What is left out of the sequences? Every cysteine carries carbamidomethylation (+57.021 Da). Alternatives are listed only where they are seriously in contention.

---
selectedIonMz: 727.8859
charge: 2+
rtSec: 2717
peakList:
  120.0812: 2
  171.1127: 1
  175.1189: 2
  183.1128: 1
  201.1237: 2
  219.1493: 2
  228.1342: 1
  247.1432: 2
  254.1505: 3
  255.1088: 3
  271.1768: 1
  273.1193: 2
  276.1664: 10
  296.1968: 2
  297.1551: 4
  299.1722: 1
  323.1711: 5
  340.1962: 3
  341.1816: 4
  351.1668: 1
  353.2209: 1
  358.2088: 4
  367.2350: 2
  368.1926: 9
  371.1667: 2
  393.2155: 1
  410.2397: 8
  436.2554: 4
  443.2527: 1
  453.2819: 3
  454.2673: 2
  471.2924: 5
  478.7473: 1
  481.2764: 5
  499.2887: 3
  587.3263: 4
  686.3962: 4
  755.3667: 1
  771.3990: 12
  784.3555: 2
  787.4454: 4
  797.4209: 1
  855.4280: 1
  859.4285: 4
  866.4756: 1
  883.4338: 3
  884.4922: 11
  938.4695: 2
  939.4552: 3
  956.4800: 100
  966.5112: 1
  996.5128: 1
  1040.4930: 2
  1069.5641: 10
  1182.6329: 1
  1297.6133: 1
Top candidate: GGASLLPSPAVNDTR
Conf.: good, 90%
Mods: none | Monoisotopic mass: 1453.7525 Da | Error: +3.3 ppm | Intensity explained: 60% | Bonds covered: 6 of 14 | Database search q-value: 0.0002 | Protein match: Uncharacterized protein (SMACR_02311, A0A8S8ZZW8) | Position in protein: 28-42 | Organism: Sordaria macrospora | Neutral mass: 1453.757 Da | Residues the ladder does not order: G1-S4, S8-D13
Fragment ions:
171.1127  int. AV
175.1189  y1
183.1128  int. SL-H2O
201.1237  int. SL
255.1088  b4-H2O
273.1193  b4
276.1664  y2
368.1926  b5-H2O
471.2924  a6
478.7473  y9++
481.2764  b6-H2O
499.2887  b6
755.3667  y7-NH3
859.4285  y8
938.4695  y9-H2O
939.4552  y9-NH3
956.4800  y9
1069.5641  y10
Apparently also in the isolation window: VFVEHDGVLEGNPTVNQAVR, charge 3, m/z 727.37; its peaks: b2 247.1432, y5 587.3263, y6 686.3962, y7 787.4454, b8 883.4338, y8 884.4922, b9 996.5128

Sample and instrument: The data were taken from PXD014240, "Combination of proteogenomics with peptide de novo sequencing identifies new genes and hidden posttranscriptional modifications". Origin (species): Sordaria macrospora. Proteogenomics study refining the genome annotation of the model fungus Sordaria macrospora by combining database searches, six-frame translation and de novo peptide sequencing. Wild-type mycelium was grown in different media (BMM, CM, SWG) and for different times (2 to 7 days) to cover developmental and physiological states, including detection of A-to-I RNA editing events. Sample details: strain: R19027 (wild type); genotype: wild type; genome: PRJNA391581; material: mycelium; time: 7 days; medium: BMM liquid medium; method: trypsin digestion, pH 8. Digest: trypsin.